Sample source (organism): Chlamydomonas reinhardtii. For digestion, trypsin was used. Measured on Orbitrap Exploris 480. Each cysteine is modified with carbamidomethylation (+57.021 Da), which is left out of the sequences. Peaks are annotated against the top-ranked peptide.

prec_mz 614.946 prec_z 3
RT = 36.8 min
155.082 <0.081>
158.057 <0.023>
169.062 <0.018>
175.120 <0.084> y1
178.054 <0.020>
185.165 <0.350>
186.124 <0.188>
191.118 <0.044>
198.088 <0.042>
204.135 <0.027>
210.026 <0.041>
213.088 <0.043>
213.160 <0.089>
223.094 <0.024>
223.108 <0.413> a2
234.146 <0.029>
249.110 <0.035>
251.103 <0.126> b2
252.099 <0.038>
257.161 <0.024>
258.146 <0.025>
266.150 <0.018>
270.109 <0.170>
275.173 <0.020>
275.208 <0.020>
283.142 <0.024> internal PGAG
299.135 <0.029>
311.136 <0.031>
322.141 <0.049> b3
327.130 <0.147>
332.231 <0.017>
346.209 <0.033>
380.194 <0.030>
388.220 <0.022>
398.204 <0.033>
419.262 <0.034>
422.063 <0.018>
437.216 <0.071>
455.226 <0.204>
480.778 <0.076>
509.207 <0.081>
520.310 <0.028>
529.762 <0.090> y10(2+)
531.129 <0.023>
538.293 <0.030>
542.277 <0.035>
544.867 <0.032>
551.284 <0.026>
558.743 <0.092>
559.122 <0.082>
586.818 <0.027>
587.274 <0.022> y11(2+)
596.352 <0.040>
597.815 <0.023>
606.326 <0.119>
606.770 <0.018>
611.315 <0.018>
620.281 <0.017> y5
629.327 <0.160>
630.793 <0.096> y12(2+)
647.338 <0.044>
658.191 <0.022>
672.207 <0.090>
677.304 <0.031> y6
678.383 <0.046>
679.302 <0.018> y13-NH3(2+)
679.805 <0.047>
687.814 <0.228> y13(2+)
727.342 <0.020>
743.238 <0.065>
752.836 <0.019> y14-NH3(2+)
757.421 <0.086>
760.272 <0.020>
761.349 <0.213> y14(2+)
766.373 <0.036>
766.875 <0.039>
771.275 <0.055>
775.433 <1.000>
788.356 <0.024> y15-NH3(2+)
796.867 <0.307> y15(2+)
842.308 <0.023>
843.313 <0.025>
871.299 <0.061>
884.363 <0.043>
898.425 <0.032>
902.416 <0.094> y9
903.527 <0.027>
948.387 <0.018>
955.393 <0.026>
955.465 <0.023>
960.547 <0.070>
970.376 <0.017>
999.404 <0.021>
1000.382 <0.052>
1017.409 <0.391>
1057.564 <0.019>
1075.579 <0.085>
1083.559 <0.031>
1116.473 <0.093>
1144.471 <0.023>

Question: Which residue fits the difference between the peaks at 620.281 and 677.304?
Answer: Between the peaks lies a gap of 57.023, matching glycine (G), for which the residue mass is 57.021.

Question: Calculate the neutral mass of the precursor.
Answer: Subtract 1.00728 from the m/z and multiply the result by 3: 1841.816 Da.

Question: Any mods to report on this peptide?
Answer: Nope.

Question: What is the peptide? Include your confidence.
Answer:
1. SYAFNSDRPGAGGEMQR - confident

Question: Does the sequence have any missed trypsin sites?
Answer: There are none.

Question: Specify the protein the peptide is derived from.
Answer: magnesium chelatase (CHLRE_07g325500v5, A8I7P5), residues 1197 to 1213 (shared; other genes: 1).

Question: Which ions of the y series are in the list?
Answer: y1, y5, y6, y9, y10, y11, y12, y13, y14 and y15.

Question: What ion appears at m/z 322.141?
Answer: m/z 322.141 is identified as b3, representing the first 3 residues (SYA), charge 1+.